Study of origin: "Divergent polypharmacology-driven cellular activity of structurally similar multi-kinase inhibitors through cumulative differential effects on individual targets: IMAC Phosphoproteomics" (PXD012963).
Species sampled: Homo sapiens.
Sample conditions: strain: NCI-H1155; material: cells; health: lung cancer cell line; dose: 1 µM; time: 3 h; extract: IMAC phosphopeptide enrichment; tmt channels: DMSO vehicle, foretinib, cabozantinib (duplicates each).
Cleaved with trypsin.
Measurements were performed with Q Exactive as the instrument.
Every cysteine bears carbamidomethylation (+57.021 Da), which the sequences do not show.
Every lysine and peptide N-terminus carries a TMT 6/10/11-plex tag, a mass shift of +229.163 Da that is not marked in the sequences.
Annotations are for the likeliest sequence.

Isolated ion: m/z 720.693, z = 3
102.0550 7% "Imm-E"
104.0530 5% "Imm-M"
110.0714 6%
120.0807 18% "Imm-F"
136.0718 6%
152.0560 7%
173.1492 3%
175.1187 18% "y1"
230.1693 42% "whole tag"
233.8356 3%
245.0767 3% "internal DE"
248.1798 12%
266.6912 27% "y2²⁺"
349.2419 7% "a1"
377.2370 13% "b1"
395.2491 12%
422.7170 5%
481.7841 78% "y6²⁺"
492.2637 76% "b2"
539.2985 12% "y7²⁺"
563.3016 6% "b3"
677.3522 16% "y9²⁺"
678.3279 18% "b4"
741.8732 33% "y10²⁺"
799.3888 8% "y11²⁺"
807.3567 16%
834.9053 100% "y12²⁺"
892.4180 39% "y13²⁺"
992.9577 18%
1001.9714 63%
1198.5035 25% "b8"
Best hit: FN(deam)ADEFEDMVAEKR
Chance of being right: 99%
Other candidates: -
Molecular formula: C89[13C]8H148N20[15N]2O31S | Share of listed intensity explained: 78% | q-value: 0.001 | Neutral mass: 2159.057 Da | Stretches of unproven order: F6-E7, M9-E12